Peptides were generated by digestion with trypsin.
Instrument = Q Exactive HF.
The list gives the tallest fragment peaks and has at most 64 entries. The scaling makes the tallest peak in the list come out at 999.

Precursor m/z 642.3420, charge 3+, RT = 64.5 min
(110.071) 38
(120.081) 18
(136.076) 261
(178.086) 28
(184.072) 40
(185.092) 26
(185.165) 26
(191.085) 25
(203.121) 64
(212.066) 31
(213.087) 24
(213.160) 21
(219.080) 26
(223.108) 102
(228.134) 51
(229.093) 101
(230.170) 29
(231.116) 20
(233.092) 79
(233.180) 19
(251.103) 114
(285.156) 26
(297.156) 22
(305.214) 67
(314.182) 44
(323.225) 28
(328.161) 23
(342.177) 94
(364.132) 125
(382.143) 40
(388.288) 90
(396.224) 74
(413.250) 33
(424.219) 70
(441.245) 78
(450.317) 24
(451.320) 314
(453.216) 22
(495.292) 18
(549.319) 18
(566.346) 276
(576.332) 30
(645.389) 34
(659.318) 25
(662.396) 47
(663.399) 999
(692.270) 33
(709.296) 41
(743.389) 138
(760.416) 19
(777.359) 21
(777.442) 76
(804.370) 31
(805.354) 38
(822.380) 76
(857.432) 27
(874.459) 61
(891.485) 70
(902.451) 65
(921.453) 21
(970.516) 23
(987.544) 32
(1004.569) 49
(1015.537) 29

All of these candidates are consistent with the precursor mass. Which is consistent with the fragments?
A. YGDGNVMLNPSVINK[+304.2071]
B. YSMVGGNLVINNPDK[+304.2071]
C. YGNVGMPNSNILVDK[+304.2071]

Candidate B, YSMVGGNLVINNPDK[+304.2071]. b and y ions matched: 1 for A, 11 for B and 2 for C.

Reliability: 0.99
Annotated peaks: [(451.32, "y1"), (566.35, "y2"), (663.40, "y3"), (777.44, "y4"), (891.49, "y5"), (1004.57, "y6"), (251.10, "b2"), (382.14, "b3"), (709.30, "b7"), (822.38, "b8"), (921.45, "b9"), (549.32, "y2-NH3"), (645.39, "y3-H2O"), (760.42, "y4-NH3"), (874.46, "y5-NH3"), (987.54, "y6-NH3"), (233.09, "b2-H2O"), (364.13, "b3-H2O"), (692.27, "b7-NH3"), (804.37, "b8-H2O"), (805.35, "b8-NH3"), (223.11, "a2"), (185.09, "internal PD-CO"), (185.17, "internal LV-CO"), (191.09, "internal SM-CO"), (203.12, "internal MV-CO"), (213.09, "internal PD"), (213.16, "internal LV"), (219.08, "internal SM"), (228.13, "internal NL"), (229.09, "internal NN"), (231.12, "internal MV"), (285.16, "internal GNL"), (328.16, "internal VGGN"), (342.18, "internal INN"), (441.25, "internal VINN"), (136.08, "Imm-Y"), (305.21, "intact tag")]